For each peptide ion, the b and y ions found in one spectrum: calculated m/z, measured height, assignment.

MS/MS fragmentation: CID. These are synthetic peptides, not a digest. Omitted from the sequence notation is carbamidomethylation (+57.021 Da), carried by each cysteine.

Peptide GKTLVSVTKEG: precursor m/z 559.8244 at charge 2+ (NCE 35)
186.124|27 = b2
205.082|6 = y2
287.171|7 = b3
333.177|18 = y3
343.216|2 = b7++
360.200|1 = y7++
400.255|20 = b4
416.742|7 = y8++
434.225|30 = y4
457.787|6 = b9++
467.266|4 = y9++
499.324|60 = b5
522.308|86 = b10++
531.314|4 = y10++
533.293|24 = y5
586.356|9 = b6
620.325|100 = y6
685.424|21 = b7
719.393|50 = y7
786.472|20 = b8
832.477|31 = y8
914.567|36 = b9
933.525|60 = y9

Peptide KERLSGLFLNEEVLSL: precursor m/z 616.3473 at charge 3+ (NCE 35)
219.134|13 = y2
332.218|5 = y3
392.737|2 = b7++
466.272|3 = b8++
522.814|5 = b9++
560.329|1 = y5
579.835|3 = b10++
644.356|3 = b11++
708.878|9 = b12++
758.412|41 = b13++
784.468|1 = b7
803.415|1 = y7
814.954|95 = b14++
858.470|100 = b15++
859.970|17 = y15++

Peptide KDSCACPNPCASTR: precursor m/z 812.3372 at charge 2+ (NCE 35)
244.129|5 = b2
276.167|4 = y2
363.199|3 = y3
434.236|5 = y4
451.711|2 = y8++
515.708|3 = b9++
562.229|5 = b5
594.266|5 = y5
631.242|5 = b11++
691.319|52 = y6
722.260|27 = b6
748.290|2 = y13++
805.362|8 = y7
902.415|100 = y8
933.355|17 = b8
1030.408|1 = b9
1062.446|27 = y9
1133.483|9 = y10
1190.439|3 = b10
1261.476|4 = b11
1293.513|8 = y11
1348.508|4 = b12
1380.545|8 = y12
1449.556|2 = b13
1495.572|14 = y13

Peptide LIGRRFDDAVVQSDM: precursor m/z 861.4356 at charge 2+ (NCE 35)
429.751|5 = b7++
480.176|3 = y4
487.264|11 = b8++
522.783|3 = b9++
572.317|4 = b10++
579.244|3 = y5
596.399|3 = b5
621.851|5 = b11++
678.313|2 = y6
685.881|4 = b12++
729.397|3 = b13++
743.468|2 = b6
748.352|3 = y13++
749.350|4 = y7
786.910|100 = b14++
804.894|3 = y14++
973.521|23 = b8
1126.472|5 = y10

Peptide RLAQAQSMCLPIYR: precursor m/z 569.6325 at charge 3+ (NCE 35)
175.119|3 = y1
235.148|1 = b4++
270.192|4 = b2
274.663|25 = y4++
331.205|6 = y5++
334.696|6 = b6++
338.182|9 = y2
341.230|2 = b3
378.212|13 = b7++
411.221|13 = y6++
443.732|25 = b8++
451.266|4 = y3
469.288|13 = b4
476.741|15 = y7++
520.257|18 = y8++
523.747|40 = b9++
540.325|8 = b5
548.319|100 = y4
580.289|20 = b10++
584.286|3 = y9++
619.805|5 = y10++
628.816|2 = b11++
661.403|31 = y5
668.384|15 = b6
683.834|1 = y11++
685.358|7 = b12++
719.352|2 = y12++
755.416|14 = b7
766.889|13 = b13++
775.895|1 = y13++
821.434|62 = y6
886.456|8 = b8
952.474|9 = y7
1039.506|10 = y8
1046.487|4 = b9
1159.571|8 = b10

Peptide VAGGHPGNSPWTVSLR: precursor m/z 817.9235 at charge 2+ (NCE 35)
375.235|4 = y3
422.215|22 = b5
474.303|1 = y4
519.267|1 = b6
575.351|3 = y5
576.289|1 = b7
607.320|5 = y11++
675.849|4 = y12++
690.332|4 = b8
704.360|4 = y13++
732.871|12 = y14++
761.430|1 = y6
768.389|6 = y15++
777.364|6 = b9
858.483|12 = y7
945.515|8 = y8
1059.558|3 = y9
1060.496|3 = b11
1116.580|8 = y10
1161.544|1 = b12
1213.632|100 = y11
1260.612|4 = b13
1460.728|2 = b15

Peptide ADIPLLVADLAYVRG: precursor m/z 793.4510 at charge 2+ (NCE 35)
232.140|2 = y2
300.155|7 = b3
331.209|7 = y3
397.208|4 = b4
432.732|4 = y8++
482.267|5 = y9++
494.272|37 = y4
510.292|11 = b5
538.809|2 = y10++
565.309|24 = y5
595.351|4 = y11++
623.376|35 = b6
643.877|45 = y12++
678.393|37 = y6
700.419|23 = y13++
722.445|65 = b7
755.935|100 = b14++
757.932|21 = y14++
864.457|40 = y8
908.509|8 = b9
963.526|36 = y9
1021.593|14 = b10
1076.610|6 = y10
1092.630|18 = b11
1189.694|2 = y11
1255.693|15 = b12
1286.747|10 = y12
1354.762|12 = b13

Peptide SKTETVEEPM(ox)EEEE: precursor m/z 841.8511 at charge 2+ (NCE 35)
277.103|2 = y2
388.195|2 = b7++
406.146|3 = y3
446.225|3 = b4
535.188|2 = y4
547.272|4 = b5
639.282|1 = b11++
646.341|26 = b6
682.224|2 = y5
703.803|5 = b12++
768.325|17 = b13++
775.383|32 = b7
779.276|100 = y6
904.426|73 = b8
908.319|23 = y7
1001.479|2 = b9
1037.362|30 = y8
1136.430|9 = y9
1148.514|6 = b10
1237.478|6 = y10
1277.557|8 = b11
1366.520|1 = y11
1406.599|12 = b12
1467.568|4 = y12

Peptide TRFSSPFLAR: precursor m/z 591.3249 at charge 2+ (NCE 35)
175.119|18 = y1
246.156|15 = y2
258.156|24 = b2
302.184|4 = y5++
338.674|5 = b6++
345.700|4 = y6++
359.240|8 = y3
389.216|6 = y7++
405.224|10 = b3
412.208|3 = b7++
462.751|5 = y8++
468.751|15 = b8++
492.257|15 = b4
504.269|9 = b9++
506.309|25 = y4
540.801|15 = y9++
579.289|23 = b5
603.361|52 = y5
676.341|4 = b6
690.393|31 = y6
777.425|55 = y7
823.410|45 = b7
924.494|100 = y8
936.494|54 = b8
1007.531|62 = b9

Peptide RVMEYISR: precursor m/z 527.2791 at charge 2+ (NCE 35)
175.119|39 = y1
256.177|3 = b2
262.151|8 = y2
340.165|4 = b5++
375.235|6 = y3
387.217|10 = b3
396.707|3 = b6++
399.694|3 = y6++
440.223|10 = b7++
449.229|1 = y7++
516.260|92 = b4
538.298|100 = y4
667.341|14 = y5
679.323|49 = b5
792.407|81 = b6
798.381|59 = y6
879.439|63 = b7
897.450|72 = y7